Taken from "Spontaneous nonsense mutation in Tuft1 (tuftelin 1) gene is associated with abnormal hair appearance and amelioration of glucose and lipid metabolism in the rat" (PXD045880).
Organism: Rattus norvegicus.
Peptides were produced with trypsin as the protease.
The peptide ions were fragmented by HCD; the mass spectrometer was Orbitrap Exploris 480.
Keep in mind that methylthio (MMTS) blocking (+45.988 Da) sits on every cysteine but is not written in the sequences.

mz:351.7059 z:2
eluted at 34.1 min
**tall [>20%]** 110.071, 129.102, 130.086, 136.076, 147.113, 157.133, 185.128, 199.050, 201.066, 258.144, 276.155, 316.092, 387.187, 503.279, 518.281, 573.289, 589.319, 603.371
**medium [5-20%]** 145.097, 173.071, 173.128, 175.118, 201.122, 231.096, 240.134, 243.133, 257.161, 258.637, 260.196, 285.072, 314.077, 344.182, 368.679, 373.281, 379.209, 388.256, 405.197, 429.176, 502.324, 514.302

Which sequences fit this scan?
LAGWAGK
Chance of being right: 85%
Alternatives: none in contention

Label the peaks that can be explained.
  129.102 y1-H2O
  130.086 y1-NH3
  147.113 y1
  157.133 a2
  185.128 b2
  257.161 y3-H2O
  258.144 y3-NH3
  518.281 y5
  589.319 y6

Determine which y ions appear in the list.
y1, y5 and y6.